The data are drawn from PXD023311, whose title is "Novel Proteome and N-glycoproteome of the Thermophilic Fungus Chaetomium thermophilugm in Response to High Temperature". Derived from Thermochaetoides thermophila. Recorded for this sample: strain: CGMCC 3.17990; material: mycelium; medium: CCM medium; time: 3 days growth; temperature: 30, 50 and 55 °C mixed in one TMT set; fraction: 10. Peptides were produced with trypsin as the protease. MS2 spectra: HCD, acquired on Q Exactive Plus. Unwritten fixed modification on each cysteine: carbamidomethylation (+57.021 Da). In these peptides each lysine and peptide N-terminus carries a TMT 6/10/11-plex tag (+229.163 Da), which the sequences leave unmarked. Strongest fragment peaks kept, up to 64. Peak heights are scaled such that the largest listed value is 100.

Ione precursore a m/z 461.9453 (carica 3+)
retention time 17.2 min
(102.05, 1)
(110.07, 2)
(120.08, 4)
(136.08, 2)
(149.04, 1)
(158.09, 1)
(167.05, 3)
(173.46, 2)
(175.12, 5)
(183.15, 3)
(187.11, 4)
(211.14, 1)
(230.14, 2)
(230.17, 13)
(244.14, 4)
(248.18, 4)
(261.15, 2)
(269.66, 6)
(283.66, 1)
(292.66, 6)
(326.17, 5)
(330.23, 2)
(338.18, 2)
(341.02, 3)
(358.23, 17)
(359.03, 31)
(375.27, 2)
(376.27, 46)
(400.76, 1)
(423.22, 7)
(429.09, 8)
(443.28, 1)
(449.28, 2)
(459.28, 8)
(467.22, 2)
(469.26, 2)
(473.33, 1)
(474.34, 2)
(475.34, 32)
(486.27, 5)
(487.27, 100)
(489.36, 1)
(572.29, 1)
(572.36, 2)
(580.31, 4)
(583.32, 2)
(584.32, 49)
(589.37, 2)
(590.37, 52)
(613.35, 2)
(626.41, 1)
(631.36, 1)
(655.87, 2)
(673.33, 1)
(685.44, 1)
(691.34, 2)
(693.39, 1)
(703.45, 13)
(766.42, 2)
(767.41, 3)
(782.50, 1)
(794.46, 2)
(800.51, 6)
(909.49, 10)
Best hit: QEPPLDVK (99%)
Modified residues: only the fixed ones
Elemental formula: C57[13C]8H108N12[15N]2O18
Monoisotopic mass: 1382.8175 Da
Precursor error: -2.5 ppm
Bond coverage: 7 of 7
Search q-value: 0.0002
Protein's organism: Chaetomium thermophilum
Residues whose order the peaks leave open: none
Annotation: immonium E = 102.05, int. PL-CO = 183.15, int. PL = 211.14, whole tag = 230.17, int. PLD = 326.17, a1+ = 330.23, b1+ = 358.23, y1+ = 376.27, y5++ = 400.76, int. PPLD = 423.22, y6++ = 449.28, a2+ = 459.28, b2-H2O+ = 469.26, y2+ = 475.34, b2+ = 487.27, y3-H2O+ = 572.36, b3+ = 584.32, y3+ = 590.37, y4-H2O+ = 685.44, y4+ = 703.45, y5-H2O+ = 782.50, b5+ = 794.46, y5+ = 800.51, b6+ = 909.49